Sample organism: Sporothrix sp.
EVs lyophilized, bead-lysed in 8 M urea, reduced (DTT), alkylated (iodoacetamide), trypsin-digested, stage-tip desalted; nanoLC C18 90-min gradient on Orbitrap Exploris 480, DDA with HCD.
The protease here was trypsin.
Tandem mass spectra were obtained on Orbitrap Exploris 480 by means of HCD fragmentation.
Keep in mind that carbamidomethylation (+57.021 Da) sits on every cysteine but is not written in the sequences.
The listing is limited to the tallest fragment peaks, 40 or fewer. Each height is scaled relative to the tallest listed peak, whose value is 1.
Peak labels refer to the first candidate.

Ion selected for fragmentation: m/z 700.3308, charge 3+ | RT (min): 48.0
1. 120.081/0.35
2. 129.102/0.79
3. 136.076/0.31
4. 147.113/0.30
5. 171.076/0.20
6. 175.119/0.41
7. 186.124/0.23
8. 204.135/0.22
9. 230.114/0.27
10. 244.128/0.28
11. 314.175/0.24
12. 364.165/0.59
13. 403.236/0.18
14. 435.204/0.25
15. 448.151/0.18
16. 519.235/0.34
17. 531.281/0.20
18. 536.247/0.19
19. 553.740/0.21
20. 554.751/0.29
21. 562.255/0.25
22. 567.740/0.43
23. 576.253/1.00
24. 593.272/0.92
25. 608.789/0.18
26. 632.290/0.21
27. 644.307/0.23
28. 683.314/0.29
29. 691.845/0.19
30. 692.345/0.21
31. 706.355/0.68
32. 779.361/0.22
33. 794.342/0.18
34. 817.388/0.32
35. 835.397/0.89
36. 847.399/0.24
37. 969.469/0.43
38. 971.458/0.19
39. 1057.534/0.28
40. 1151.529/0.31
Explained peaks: 147.113 [y1], 204.135 [y2], 364.165 [y3], 435.204 [y4], 536.247 [y5], 593.272 [y6], 706.355 [y7], 835.397 [y8], 632.290 [b5], 779.361 [b6], 519.235 [b9++], 576.253 [b10++], 129.102 [y1-H2O], 186.124 [y2-H2O], 817.388 [y8-H2O], 608.789 [y12-NH3++], 567.740 [b10-NH3++], 230.114 [GTA internal], 120.081 [imm. F]
First choice: [+43.0058]-TNVHHFSGNNIELGTACGK (75%); or none of these (25%)
Neutral mass: 2097.971 Da